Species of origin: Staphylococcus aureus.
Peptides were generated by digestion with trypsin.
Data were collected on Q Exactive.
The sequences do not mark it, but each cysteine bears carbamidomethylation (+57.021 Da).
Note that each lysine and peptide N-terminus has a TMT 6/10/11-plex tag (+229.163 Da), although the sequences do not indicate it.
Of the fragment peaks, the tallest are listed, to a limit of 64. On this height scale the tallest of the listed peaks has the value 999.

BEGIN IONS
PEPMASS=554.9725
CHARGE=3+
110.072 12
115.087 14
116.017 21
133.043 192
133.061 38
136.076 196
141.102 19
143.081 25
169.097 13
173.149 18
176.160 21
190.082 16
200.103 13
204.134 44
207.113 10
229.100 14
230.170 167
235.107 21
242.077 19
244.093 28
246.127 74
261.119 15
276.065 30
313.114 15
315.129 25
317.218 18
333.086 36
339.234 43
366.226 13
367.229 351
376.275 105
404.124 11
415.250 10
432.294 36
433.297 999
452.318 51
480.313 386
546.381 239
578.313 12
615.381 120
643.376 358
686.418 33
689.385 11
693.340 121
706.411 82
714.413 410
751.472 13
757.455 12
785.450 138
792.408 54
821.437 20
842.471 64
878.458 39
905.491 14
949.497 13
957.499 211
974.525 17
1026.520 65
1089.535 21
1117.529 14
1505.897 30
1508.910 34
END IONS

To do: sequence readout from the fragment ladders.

The precursor ion at m/z 554.9725 carries charge 3+, so its neutral mass is 1661.896 Da.

Start at 19.018 (water plus a proton) and follow the y series from the C-terminus:
y1 376.275: +357.257 = K(+229.16)
y2 433.297: +57.022 = G
y3 546.381: +113.084 = L/I
y4 706.411: +160.030 = C(+57.02)
y5 821.437: +115.026 = D
y6 878.458: +57.021 = G
y7 949.497: +71.039 = A
End of the y ladder to MH+: 713.41 = residues not identified by this step

The b-ion series, read from the N-terminus, with a start of 1.007 (one proton):
b1 367.229: +366.222 = H with the terminal +229.16
b2 480.313: +113.084 = L/I
b3 643.376: +163.063 = Y
b4 714.413: +71.037 = A
b5 785.450: +71.037 = A
b6 842.471: +57.021 = G
b7 957.499: +115.028 = D
b8 1117.529: +160.030 = C(+57.02)
The last b ion falls 527.36 short of MH+ minus water, which corresponds to residues not identified by this step

matched_peptide = HIYAAGDCIGK; calculated_mass = 1661.897 Da. The steps do not tell L from I, so the letters chosen there are not shown by the ladders.

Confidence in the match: near certain, 99%
Labelled peaks:
- 433.297: y2
- 714.413: b4
- 480.313: b2
- 643.376: b3
- 367.229: b1
- 546.381: y3
- 957.499: b7
- 136.076: Imm-Y
- 133.043: Imm-C(cam)
- 230.170: cleaved tag
- 785.450: b5
- 615.381: a3
- 376.275: y1
- 706.411: y4
- 842.471: b6
- 452.318: a2
- 339.234: a1
- 878.458: y6
- 333.086: internal-GDC
- 686.418: a4
- 276.065: internal-DC
- 244.093: internal-AGD
- 143.081: internal-AA
- 315.129: internal-AAGD
- 1089.535: a8
- 235.107: internal-YA
- 821.437: y5
- 115.087: internal-AA-CO
- 1117.529: b8
- 949.497: y7
- 200.103: internal-AAG
- 757.455: a5
- 110.072: Imm-H
- 689.385: y4-NH3
- 404.124: internal-AGDC
- 207.113: internal-YA-CO